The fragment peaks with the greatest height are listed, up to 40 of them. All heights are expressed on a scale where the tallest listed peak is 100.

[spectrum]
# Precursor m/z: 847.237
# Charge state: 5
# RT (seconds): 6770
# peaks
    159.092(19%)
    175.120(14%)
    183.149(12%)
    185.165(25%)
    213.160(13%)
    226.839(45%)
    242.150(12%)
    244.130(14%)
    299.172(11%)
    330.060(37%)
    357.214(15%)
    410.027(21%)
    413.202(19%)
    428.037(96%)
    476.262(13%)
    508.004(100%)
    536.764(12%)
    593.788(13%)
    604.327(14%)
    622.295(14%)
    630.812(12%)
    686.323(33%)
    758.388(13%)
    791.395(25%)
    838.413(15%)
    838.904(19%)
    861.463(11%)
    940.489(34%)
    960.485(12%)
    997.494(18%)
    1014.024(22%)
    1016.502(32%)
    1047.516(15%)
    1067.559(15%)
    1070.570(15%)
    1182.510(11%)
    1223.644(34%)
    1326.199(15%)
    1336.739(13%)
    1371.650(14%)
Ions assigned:
175.120 → y1
476.262 → y4
604.327 → y5
861.463 → y8
940.489 → y18²⁺
1014.024 → y19²⁺
1070.570 → y20²⁺
1326.199 → y25²⁺
758.388 → b6
536.764 → b9²⁺
593.788 → b10²⁺
622.295 → b11²⁺
1371.650 → b12
686.323 → b12²⁺
791.395 → b14²⁺
997.494 → b18²⁺
299.172 → internal-LQG
413.202 → internal-PTVD
Best match: HEHQLIDAQNGQPLPTVDVIFPIVHGTLGEDGSLQGMLR
Confidence in the match: very likely, 90%
Modifications: none | Formula: C186H295N53O58S | Matched intensity: 35% | Neutral mass: 4231.149 Da | Order not fixed by the main ion series: H1-I6, D7-Q9, P13-L14, P15-D18, P22-D31, G32-L34, G36-L38

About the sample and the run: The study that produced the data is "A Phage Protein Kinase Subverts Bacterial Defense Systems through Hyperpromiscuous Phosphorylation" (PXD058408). The sample was taken from Escherichia coli. Conditions of this sample: material: cells. Digestion was done with trypsin. The technique used to fragment the peptides was HCD.